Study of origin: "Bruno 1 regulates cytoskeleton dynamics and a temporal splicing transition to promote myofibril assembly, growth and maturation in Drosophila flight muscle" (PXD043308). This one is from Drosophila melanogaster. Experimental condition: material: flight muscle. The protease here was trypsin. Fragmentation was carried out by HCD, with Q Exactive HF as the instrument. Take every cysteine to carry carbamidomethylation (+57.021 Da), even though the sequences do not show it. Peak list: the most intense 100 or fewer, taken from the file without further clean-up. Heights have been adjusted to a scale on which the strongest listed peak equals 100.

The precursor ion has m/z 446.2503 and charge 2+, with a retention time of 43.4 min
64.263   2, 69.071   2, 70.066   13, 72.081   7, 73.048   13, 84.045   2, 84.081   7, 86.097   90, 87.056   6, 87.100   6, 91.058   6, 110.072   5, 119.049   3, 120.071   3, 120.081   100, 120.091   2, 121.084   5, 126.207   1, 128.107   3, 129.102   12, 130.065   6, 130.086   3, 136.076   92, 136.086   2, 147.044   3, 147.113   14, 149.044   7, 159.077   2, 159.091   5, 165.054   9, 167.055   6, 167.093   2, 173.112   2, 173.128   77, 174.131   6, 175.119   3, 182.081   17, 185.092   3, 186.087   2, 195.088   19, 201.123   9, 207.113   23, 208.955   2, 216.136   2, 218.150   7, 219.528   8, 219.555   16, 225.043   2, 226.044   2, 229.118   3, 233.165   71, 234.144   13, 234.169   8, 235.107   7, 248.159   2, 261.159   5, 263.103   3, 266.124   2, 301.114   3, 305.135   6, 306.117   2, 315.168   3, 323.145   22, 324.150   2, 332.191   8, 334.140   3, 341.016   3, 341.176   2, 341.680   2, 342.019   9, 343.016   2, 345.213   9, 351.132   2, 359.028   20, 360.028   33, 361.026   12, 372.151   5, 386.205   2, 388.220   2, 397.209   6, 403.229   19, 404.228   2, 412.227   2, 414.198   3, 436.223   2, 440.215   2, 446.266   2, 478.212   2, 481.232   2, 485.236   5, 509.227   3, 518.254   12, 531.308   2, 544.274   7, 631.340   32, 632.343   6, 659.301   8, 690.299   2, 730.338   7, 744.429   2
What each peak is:
147.113 y1
218.150 y2
332.191 y3
403.229 y4
518.254 y5
631.340 y6
744.429 y7
261.159 b2
129.102 y1-H2O
130.086 y1-NH3
201.123 y2-NH3
315.168 y3-NH3
386.205 y4-NH3
233.165 a2
301.114 internal-DAN
372.151 internal-DANA
414.198 internal-LDAN
84.081 imm(K-NH3)
86.097 imm(L/I)
87.056 imm(N)
120.081 imm(F)
87.100 imm(L/I) isotope
121.084 imm(F) isotope
234.169 a2 isotope
404.228 y4 isotope
632.343 y6 isotope
Sequence: FILDANAK
Posterior probability: 99%
Other candidates: nothing close
Mods: none
Formula: C41H66N10O12
Calculated monoisotopic mass: 890.4862 Da
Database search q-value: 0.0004
Protein match: Delta-1-pyrroline-5-carboxylate synthase (P5CS, Q9VNW6)
Taxon: Drosophila melanogaster